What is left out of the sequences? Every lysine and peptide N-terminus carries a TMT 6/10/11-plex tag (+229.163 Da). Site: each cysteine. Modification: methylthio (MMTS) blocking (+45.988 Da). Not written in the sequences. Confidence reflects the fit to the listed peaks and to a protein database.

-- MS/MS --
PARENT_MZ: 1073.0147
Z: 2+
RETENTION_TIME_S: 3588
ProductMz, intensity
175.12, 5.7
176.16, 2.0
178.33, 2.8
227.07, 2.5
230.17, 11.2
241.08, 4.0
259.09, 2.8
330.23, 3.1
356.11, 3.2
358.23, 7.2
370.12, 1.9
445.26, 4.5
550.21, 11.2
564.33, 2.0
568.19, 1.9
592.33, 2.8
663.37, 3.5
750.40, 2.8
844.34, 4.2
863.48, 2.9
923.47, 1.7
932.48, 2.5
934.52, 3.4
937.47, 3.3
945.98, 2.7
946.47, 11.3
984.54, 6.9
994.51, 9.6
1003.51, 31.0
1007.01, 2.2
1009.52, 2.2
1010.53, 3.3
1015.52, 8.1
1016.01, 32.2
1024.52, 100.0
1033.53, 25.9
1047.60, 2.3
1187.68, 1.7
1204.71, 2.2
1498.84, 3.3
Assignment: QSFASLALRPQS[Phospho]PCER
Posterior probability: 0.99
Modifications: phosphorylation on S12 | Chemical formula: C85[13C]4H147N25[15N]O29PS2 | From protein: Ankyrin 3, epithelial (Ank3, S4R2S8) | Organism: Mus musculus | Measured neutral mass: 2144.015 Da
Fragment assignments:
175.12: y1
230.17: intact tag
330.23: a1
358.23: b1
445.26: b2
550.21: y4
564.33: a3
592.33: b3
663.37: b4
750.40: b5
844.34: y7-H3PO4
863.48: b6
934.52: b7
1047.60: b8

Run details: The biological source of the sample is Mus musculus. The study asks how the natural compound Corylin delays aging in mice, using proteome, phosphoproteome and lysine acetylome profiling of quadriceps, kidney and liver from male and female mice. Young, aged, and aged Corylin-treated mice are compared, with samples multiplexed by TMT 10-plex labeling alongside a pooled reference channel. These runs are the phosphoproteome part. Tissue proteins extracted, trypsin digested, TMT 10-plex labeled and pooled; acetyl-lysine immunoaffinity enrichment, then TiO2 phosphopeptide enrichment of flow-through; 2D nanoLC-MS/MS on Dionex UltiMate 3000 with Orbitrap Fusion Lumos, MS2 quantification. Conditions of this sample: strain: C57BL/6J; material: quadriceps muscle; extract: TiO2 phosphopeptide enrichment (acetyl-lysine flow-through); sex: male; mixed groups: young, aged, aged + Corylin, pooled reference. Digested with trypsin. For these measurements the instrument was Orbitrap Fusion Lumos.